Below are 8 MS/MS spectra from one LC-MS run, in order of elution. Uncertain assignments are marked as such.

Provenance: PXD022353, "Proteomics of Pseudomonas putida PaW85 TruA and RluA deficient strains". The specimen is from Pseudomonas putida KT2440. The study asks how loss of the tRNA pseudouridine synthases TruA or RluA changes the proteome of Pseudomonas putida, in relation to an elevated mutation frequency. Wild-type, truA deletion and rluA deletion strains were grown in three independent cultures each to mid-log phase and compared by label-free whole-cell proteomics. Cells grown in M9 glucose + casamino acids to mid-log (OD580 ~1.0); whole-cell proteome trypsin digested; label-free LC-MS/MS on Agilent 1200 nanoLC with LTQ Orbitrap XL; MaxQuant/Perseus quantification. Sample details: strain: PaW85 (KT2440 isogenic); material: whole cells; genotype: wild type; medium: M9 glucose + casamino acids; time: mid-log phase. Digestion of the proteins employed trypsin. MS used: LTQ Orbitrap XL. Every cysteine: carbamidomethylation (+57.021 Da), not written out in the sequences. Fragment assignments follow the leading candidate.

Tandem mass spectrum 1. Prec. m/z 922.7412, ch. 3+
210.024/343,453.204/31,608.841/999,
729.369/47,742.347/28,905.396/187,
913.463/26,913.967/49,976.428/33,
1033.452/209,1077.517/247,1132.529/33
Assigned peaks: 905.396 = y8; 453.204 = y8++; 976.428 = y9; 1033.452 = y10; 1132.529 = y11
Peptide: NVGKM[Oxidation]DAEDPDVGTGMVGAPACGDVMR isolated at M+1 (confidence 0.30) / NVGKMDAEDPDVGTGM[Oxidation]VGAPACGDVMR isolated at M+1 (confidence 0.30)
The doubt is over which residue is modified.

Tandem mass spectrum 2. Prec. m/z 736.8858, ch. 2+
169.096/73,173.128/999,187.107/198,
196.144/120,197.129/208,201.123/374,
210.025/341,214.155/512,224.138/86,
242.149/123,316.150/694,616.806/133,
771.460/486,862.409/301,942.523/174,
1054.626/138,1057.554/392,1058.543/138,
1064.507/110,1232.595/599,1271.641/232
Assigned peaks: 771.460 = y7; 942.523 = y9; 1057.554 = y10; 1271.641 = y12; 201.123 = b2; 316.150 = b3; 173.128 = a2; 197.129 = PV internal
Peptide: SIDVDGNPVDVITK isolated at M+1 (confidence 0.90)

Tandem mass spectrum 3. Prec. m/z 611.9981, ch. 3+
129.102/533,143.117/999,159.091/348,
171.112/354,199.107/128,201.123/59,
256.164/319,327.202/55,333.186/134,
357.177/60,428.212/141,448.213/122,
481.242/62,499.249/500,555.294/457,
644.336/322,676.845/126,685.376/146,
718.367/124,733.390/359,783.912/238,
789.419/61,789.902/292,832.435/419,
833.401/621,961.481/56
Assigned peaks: 718.367 = y7; 833.401 = y8; 961.481 = y9; 481.242 = y9++; 676.845 = y12++; 733.390 = y13++; 783.912 = y14++; 832.435 = y15++; 555.294 = y15+++; 171.112 = b2; 644.336 = b12++; 129.102 = y1-H2O; 685.376 = b13-NH3++; 143.117 = a2; 199.107 = PT internal; 448.213 = FKN[Deamidated]G internal
Peptide: GIPTLMLFKN[Deamidated]GNVEATK (confidence 0.98)

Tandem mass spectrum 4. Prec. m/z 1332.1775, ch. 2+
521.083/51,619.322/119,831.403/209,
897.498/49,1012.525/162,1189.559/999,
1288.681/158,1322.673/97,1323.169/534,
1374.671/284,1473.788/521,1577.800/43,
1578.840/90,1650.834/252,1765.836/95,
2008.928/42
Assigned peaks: 619.322 = y5; 831.403 = y7; 1189.559 = y10; 1374.671 = y12; 1650.834 = y14; 1765.836 = y15; 2008.928 = y18; 897.498 = b9; 1012.525 = b10; 1288.681 = b12; 1473.788 = b14; 1322.673 = precursor-H2O++; 1323.169 = precursor-NH3++
Peptide: IKGLELGADDYLGKPFNPDELMAR isolated at M+1 (confidence 0.90)

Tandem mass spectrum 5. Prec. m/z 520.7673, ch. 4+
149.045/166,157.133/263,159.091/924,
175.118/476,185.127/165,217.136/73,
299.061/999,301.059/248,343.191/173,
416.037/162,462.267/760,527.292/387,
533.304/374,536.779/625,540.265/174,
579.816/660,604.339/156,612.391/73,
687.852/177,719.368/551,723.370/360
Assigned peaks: 175.118 = y1; 462.267 = y4; 533.304 = y5; 604.339 = y6; 719.368 = y7; 527.292 = b5; 159.091 = immonium W
Peptide: LREAGWQGYWIDAASSLR isolated at M+1 (confidence 0.90)

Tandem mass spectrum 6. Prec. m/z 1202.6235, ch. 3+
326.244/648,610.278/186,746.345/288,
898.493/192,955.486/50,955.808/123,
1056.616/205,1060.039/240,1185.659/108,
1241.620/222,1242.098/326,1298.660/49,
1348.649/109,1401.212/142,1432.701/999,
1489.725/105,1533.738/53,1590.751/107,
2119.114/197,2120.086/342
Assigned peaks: 1056.616 = y9; 1185.659 = y10; 2119.114 = y19; 1060.039 = y19++; 1241.620 = y22++; 1348.649 = y24++; 1432.701 = y26++; 1489.725 = y27++; 326.244 = b3
Peptide: VILVNSNPATIM[Oxidation]TDPAMADATYIEPIKWQSVAK isolated at M+2 (confidence 0.70) / VILVNSN[Deamidated]PATIM[Oxidation]TDPAMADATYIEPIKWQSVAK isolated at M+1 (confidence 0.10) / VILVN[Deamidated]SNPATIM[Oxidation]TDPAMADATYIEPIKWQSVAK isolated at M+1 (confidence 0.05)
The 1 Da shift has two readings: isotope or deamidation.

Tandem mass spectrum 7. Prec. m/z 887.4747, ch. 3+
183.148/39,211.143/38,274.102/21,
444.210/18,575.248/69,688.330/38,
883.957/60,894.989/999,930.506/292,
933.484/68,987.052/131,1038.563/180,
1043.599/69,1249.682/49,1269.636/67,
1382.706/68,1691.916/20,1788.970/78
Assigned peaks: 1269.636 = y11; 1382.706 = y12; 1691.916 = y15; 1788.970 = y16; 894.989 = y16++; 930.506 = y17++; 987.052 = y18++; 1043.599 = y19++; 444.210 = b5; 575.248 = b6; 688.330 = b7; 183.148 = PL-CO internal; 211.143 = PL internal; 274.102 = GDT internal
Peptide: AVGDTMIIAPPLVITHAEVDELVEK (confidence 0.85)

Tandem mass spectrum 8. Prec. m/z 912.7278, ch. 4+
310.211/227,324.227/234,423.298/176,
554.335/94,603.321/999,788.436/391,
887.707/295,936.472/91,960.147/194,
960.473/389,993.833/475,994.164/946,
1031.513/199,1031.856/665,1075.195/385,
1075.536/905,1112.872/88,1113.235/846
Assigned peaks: 603.321 = y5; 788.436 = y7; 936.472 = y26+++; 960.147 = y27+++; 993.833 = y28+++; 1031.513 = y29+++; 1075.195 = y30+++; 310.211 = b3; 423.298 = b4; 554.335 = b5; 324.227 = PII internal; 994.164 = y28+++ M+1; 1031.856 = y29+++ M+1; 1075.536 = y30+++ M+1
Peptide: VPIIMLTASSDEADRVIGLELGADDYLGKPFSPR isolated at M+2 (confidence 0.60)